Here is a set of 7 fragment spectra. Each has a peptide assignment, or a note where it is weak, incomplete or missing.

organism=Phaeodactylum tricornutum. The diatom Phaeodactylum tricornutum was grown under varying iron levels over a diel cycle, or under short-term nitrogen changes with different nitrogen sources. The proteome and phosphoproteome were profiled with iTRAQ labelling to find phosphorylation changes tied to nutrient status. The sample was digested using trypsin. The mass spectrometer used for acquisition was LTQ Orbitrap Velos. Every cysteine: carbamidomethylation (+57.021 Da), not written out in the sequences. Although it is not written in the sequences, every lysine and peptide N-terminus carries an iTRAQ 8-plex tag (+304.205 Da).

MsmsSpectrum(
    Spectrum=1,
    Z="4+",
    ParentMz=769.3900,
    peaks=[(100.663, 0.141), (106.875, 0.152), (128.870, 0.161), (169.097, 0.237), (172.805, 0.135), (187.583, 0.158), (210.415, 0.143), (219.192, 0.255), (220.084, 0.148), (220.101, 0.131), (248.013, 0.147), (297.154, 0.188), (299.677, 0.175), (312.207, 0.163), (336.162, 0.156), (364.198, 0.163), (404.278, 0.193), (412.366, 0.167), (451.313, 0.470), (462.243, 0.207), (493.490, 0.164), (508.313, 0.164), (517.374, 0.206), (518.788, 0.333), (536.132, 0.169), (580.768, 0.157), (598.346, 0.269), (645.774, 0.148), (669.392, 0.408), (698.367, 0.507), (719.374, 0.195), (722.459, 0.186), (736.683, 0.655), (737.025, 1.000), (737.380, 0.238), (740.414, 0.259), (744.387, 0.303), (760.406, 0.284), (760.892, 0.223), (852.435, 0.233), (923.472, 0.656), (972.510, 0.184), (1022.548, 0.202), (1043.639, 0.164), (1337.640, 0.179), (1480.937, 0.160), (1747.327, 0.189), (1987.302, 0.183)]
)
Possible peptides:
- EYTPGAVEDADTVDTPAPAQAAM(ox)K via the M+2 peak - probable
Intensity explained: 36%
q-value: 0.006
Observed mass: 3073.531 Da (M+2 peak)
Order not shown by the fragments: E1-T3, P4-G5, E8-A10, D11-T12, V13-A17, P18-Q20
Peak labels: 451.313 -> y1 | 598.346 -> y2 | 299.677 -> y2(2+) | 669.392 -> y3 | 740.414 -> y4 | 518.788 -> y7(2+) | 760.406 -> y12(2+) | 698.367 -> b3 | 852.435 -> b5 | 923.472 -> b6 | 1022.548 -> b7 | 1337.640 -> b10 | 297.154 -> PAQ internal

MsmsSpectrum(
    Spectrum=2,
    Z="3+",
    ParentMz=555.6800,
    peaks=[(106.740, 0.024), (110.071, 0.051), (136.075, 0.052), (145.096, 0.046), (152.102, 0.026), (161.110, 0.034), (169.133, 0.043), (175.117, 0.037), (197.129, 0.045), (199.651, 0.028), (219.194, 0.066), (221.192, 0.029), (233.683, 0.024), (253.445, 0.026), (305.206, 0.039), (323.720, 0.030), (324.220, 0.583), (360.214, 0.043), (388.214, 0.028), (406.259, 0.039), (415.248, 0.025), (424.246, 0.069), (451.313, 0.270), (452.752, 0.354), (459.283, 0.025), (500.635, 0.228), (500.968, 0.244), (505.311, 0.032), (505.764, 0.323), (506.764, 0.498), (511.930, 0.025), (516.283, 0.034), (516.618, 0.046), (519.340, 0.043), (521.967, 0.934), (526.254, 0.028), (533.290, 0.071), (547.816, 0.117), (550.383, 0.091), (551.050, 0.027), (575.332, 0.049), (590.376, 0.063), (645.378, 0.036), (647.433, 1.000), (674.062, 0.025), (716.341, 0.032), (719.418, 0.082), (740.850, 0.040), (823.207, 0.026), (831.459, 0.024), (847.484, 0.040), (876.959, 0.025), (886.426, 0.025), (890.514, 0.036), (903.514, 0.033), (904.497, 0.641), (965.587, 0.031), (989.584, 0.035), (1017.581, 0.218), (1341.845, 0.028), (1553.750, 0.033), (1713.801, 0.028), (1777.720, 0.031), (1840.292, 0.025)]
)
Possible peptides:
- TLAEQGIPVK via the M+1 peak - secure
Intensity explained: 42%
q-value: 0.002
Observed mass: 1664.018 Da (M+1 peak)
Order not shown by the fragments: none
Peak labels: 451.313 -> y1 | 550.383 -> y2 | 647.433 -> y3 | 324.220 -> y3(2+) | 406.259 -> b1 | 519.340 -> b2 | 590.376 -> b3 | 719.418 -> b4 | 847.484 -> b5 | 904.497 -> b6 | 1017.581 -> b7 | 989.584 -> a7

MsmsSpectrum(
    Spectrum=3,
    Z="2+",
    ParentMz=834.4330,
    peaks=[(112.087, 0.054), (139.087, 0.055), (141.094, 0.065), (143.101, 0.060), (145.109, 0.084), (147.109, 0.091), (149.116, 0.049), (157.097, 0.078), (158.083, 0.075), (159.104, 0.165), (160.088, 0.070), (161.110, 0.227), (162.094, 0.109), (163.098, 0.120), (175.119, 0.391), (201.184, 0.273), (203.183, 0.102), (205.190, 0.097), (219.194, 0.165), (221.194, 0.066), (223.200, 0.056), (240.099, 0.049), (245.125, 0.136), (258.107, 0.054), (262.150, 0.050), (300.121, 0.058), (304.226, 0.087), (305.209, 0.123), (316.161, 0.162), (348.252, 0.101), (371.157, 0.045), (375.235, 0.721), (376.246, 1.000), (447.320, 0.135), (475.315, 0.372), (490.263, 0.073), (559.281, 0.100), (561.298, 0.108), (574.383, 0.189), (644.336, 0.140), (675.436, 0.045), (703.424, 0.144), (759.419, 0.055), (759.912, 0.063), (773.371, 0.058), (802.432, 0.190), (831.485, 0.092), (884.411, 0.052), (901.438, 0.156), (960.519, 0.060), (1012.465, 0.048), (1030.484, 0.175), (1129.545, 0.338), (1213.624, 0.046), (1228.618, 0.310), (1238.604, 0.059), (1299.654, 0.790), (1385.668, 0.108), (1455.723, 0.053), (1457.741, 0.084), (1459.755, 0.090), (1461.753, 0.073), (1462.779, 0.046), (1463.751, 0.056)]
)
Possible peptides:
- AVVEQQ(deam)M(ox)ADLSR - favoured
- AVVEQQM(ox)ADLSR via the M+1 peak - outside chance
Observed mass: 1666.851 Da
Peak labels (first sequence): 175.119 -> y1 | 262.150 -> y2 | 375.235 -> y3 | 490.263 -> y4 | 561.298 -> y5 | 376.246 -> b1 | 475.315 -> b2 | 574.383 -> b3 | 703.424 -> b4 | 831.485 -> b5 | 960.519 -> b6 | 245.125 -> y2-NH3 | 644.336 -> y6-CH4SO | 773.371 -> y7-CH4SO | 901.438 -> y8-CH4SO | 1129.545 -> y10-CH4SO | 1228.618 -> y11-CH4SO | 348.252 -> a1 | 447.320 -> a2 | 675.436 -> a4 | 802.432 -> prec-CH4SO(2+) | 112.087 -> imm R-NH3 | 305.209 -> cleaved tag

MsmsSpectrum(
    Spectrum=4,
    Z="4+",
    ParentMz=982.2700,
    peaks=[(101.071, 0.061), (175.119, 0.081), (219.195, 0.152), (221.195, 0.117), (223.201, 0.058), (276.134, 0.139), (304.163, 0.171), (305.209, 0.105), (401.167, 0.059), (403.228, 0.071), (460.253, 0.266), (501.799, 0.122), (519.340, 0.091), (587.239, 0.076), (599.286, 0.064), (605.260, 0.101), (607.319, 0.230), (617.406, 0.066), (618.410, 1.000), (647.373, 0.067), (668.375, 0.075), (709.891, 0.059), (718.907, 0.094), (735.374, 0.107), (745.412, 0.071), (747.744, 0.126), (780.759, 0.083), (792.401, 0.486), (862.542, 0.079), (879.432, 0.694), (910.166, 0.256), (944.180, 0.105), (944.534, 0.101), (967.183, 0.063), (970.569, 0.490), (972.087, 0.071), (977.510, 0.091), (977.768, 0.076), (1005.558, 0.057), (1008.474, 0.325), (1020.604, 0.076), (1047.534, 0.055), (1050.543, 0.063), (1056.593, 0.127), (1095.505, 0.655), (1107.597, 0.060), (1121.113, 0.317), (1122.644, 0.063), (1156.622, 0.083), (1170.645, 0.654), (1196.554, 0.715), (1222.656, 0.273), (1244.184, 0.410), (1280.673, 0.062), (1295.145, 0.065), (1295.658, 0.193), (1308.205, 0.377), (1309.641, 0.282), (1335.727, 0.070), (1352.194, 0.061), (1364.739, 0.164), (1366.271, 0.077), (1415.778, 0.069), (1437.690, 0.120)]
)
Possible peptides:
- TLVPFSASDITAKGDEVFQLTSESGQFGVER via the M+2 peak - secure
Intensity explained: 78%
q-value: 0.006
Observed mass: 3925.051 Da (M+2 peak)
Order not shown by the fragments: T1-L2, P4-F5, S6-A7, S8-D9, T11-K13, G14-D15
Peak labels: 175.119 -> y1 | 304.163 -> y2 | 403.228 -> y3 | 460.253 -> y4 | 607.319 -> y5 | 735.374 -> y6 | 792.401 -> y7 | 879.432 -> y8 | 1008.474 -> y9 | 1095.505 -> y10 | 1196.554 -> y11 | 1309.641 -> y12 | 1437.690 -> y13 | 1295.145 -> y21(2+) | 519.340 -> b2 | 618.410 -> b3 | 862.542 -> b5 | 1020.604 -> b7 | 1222.656 -> b9 | 1335.727 -> b10 | 970.569 -> b13(2+) | 1056.593 -> b15(2+) | 1121.113 -> b16(2+) | 1170.645 -> b17(2+) | 1244.184 -> b18(2+) | 1308.205 -> b19(2+) | 1364.739 -> b20(2+) | 977.510 -> prec-NH3(4+) | 276.134 -> FQ internal | 401.167 -> GDEV internal | 605.260 -> PFSASD internal | 101.071 -> imm Q | 977.768 -> prec-NH3(4+)+i | 1295.658 -> y21(2+)+i

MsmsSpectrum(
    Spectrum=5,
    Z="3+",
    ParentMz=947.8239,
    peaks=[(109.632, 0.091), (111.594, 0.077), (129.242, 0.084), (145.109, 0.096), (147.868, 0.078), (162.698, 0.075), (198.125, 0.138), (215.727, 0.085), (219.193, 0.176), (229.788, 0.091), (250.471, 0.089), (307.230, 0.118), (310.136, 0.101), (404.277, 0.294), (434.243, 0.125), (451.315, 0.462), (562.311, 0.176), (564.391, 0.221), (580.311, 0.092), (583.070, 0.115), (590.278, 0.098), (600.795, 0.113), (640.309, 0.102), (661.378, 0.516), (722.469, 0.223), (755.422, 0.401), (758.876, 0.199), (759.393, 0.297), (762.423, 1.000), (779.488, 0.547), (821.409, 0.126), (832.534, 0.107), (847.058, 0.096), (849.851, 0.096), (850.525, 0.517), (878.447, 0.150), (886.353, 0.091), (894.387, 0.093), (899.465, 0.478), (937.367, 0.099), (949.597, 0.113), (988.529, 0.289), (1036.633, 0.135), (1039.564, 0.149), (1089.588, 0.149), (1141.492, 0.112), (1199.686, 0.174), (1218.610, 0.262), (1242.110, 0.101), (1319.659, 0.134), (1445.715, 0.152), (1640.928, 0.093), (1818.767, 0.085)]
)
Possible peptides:
- EGAVTPETETGS(ph)VYSVAGGTIK - probable
Error: +6.8 ppm
Intensity explained: 47%
Observed mass: 2840.450 Da
Termini: one end was not made by the enzyme
Order not shown by the fragments: E1-A3, P6-E7, T8-E9, G11-V13, G19-I21
Peak labels: 451.315 -> y1 | 722.469 -> y4 | 779.488 -> y5 | 850.525 -> y6 | 949.597 -> y7 | 1036.633 -> y8 | 1199.686 -> y9 | 562.311 -> b3 | 661.378 -> b4 | 762.423 -> b5 | 988.529 -> b7 | 1218.610 -> b9 | 1319.659 -> b10 | 1445.715 -> b12-H3PO4

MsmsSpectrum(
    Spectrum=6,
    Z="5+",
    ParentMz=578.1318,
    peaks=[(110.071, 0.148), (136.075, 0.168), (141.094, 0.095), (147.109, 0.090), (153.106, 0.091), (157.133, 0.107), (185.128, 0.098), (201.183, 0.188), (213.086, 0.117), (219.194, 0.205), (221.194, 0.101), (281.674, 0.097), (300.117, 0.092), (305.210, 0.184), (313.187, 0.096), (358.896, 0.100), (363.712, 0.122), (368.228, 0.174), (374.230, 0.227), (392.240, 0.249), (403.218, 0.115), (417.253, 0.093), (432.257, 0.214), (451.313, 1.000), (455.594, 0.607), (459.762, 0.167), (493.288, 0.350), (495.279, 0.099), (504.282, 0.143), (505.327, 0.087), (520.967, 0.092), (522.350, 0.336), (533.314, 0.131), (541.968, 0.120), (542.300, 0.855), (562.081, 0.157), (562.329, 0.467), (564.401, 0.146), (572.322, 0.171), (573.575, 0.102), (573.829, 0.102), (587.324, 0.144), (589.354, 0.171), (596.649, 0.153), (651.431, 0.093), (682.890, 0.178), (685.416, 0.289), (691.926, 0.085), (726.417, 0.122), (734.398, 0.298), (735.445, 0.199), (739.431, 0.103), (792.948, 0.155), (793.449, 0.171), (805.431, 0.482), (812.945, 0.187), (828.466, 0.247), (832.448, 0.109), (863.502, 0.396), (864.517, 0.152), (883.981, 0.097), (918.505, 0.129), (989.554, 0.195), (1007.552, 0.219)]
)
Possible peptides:
- SLGGDAIAIQADSSKPDSIK via the M+1 peak - probable
Intensity explained: 36%
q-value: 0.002
Observed mass: 2885.623 Da (M+1 peak)
Order not shown by the fragments: G3-D5, I9-Q10, S14-K15, P16-D17
Peak labels: 451.313 -> y1 | 564.401 -> y2 | 651.431 -> y3 | 863.502 -> y5 | 432.257 -> y5(2+) | 691.926 -> y7(2+) | 735.445 -> y8(2+) | 792.948 -> y9(2+) | 828.466 -> y10(2+) | 392.240 -> b1 | 505.327 -> b2 | 734.398 -> b5 | 805.431 -> b6 | 918.505 -> b7 | 989.554 -> b8 | 883.981 -> y11-NH3(2+) | 300.117 -> PDS internal | 313.187 -> AIQ internal | 305.210 -> cleaved tag | 793.449 -> y9(2+)+i

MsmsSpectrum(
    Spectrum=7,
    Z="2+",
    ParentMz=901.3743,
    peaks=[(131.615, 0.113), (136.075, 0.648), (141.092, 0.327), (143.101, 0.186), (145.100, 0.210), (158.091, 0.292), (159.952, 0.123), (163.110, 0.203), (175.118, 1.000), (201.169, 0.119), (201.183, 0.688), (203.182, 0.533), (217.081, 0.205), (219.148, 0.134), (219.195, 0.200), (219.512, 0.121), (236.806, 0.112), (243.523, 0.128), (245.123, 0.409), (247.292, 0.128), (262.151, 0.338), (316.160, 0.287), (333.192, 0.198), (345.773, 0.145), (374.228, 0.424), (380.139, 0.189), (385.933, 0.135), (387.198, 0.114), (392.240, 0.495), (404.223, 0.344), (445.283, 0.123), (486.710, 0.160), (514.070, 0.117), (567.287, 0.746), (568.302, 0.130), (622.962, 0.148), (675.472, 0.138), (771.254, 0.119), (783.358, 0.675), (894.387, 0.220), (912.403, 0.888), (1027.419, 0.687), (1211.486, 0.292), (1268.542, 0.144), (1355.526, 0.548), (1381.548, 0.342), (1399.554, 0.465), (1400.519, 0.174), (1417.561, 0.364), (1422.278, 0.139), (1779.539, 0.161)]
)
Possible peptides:
- STS(ph)DDESEYAASR - probable
- ST(ph)SDDESEYAASR - outside chance
- S(ph)TSDDESEYAASR - outside chance
Error: -1.0 ppm
Intensity explained: 51%
Observed mass: 1800.734 Da
Termini: one end was not made by the enzyme
Order not shown by the fragments: T2-D4, S7-E8
Peak labels (first sequence): 175.118 -> y1 | 262.151 -> y2 | 333.192 -> y3 | 404.223 -> y4 | 567.287 -> y5 | 783.358 -> y7 | 912.403 -> y8 | 1027.419 -> y9 | 392.240 -> b1 | 158.091 -> y1-NH3 | 245.123 -> y2-NH3 | 316.160 -> y3-NH3 | 387.198 -> y4-NH3 | 894.387 -> y8-H2O | 1211.486 -> y11-H3PO4 | 217.081 -> ES internal | 136.075 -> imm Y